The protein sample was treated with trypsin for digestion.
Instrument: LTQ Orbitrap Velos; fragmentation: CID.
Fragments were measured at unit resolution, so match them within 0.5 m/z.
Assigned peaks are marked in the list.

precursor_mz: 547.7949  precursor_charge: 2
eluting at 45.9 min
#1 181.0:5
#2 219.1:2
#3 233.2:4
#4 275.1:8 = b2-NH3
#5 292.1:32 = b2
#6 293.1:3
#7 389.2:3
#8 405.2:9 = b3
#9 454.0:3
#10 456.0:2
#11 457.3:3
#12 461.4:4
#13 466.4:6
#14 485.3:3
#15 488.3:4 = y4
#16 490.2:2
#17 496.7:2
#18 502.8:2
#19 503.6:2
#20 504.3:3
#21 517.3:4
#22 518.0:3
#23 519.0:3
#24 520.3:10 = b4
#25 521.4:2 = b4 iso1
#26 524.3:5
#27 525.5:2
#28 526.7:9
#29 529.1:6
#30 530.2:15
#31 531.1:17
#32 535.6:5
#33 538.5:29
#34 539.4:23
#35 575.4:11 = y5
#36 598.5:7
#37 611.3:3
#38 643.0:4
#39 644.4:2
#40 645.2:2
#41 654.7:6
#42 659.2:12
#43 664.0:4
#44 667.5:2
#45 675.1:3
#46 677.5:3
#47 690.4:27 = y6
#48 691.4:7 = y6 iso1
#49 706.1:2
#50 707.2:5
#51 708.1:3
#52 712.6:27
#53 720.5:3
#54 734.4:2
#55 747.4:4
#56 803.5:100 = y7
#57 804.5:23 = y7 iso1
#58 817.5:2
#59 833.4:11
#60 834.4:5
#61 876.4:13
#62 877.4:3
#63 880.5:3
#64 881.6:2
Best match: YQLDSSLLR (prob. 99%)
PTMs: none | Monoisotopic mass: 1093.5768 Da | Error: -1.4 ppm | Matched intensity: 43% | Backbone bonds with an ion: 4 of 8 | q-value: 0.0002 | Measured neutral mass: 1093.575 Da | Order taken from the database: Y1-Q2, S6-R9